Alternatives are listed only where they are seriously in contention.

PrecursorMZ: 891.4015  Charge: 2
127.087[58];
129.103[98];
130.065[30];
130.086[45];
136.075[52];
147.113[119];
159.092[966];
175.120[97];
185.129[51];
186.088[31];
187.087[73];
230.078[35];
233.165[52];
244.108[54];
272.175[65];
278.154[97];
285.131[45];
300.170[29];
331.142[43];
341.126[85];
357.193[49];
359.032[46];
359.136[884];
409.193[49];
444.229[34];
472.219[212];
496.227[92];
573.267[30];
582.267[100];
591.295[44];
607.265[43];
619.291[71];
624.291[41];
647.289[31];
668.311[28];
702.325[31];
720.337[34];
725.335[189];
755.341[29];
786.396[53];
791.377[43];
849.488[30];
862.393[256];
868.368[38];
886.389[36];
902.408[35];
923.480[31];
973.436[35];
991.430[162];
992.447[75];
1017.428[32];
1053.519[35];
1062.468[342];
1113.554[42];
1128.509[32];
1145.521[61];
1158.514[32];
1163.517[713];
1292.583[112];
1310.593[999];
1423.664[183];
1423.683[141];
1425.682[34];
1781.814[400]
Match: DGWLFTAEHTQSMMK
Confidence: firm
Modified residues: none; Formula: C78H116N20O24S2; Monoisotopic mass: 1780.7913 Da; Mass error: -1.6 ppm; Protein's organism: Enterobacter cloacae
Assigned peaks: 129.10 [y1-H2O] | 130.09 [y1-NH3] | 147.11 [y1] | 159.09 [immonium W] | 244.11 [GW internal] | 272.18 [WL-CO internal] | 278.15 [y2] | 300.17 [WL internal] | 331.14 [a3] | 341.13 [b3-H2O] | 357.19 [GWL internal] | 359.14 [b3] | 409.19 [y3] | 444.23 [a4] | 472.22 [b4] | 496.23 [y4] | 573.27 [y10-H2O^2+] | 582.27 [y10^2+] | 591.30 [a5] | 607.27 [y5-NH3] | 619.29 [b5] | 624.29 [y5] | 647.29 [y11-NH3^2+] | 702.33 [b6-H2O] | 720.34 [b6] | 725.34 [y6] | 791.38 [b7] | 862.39 [y7] | 902.41 [b8-H2O] | 973.44 [y8-H2O] | 991.43 [y8] | 992.45 [y8 isotope] | 1062.47 [y9] | 1145.52 [y10-H2O] | 1158.51 [b10] | 1163.52 [y10] | 1292.58 [y11-H2O] | 1310.59 [y11] | 1423.66 [y12] | 1781.81 [p]

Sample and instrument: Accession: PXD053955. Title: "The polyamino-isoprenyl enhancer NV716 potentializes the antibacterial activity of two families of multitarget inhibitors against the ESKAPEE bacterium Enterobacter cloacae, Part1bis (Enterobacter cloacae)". The biological source of the sample is Enterobacter cloacae. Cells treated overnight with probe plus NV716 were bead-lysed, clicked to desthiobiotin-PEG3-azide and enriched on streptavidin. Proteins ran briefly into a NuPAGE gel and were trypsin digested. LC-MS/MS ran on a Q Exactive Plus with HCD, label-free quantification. Conditions of this sample: strain: ATCC 23355; material: cell lysate; extract: streptavidin enrichment of click-labelled proteins. The digest was prepared with trypsin. MS used: Q Exactive Plus. Note that fragments of known charge are reported as if singly charged.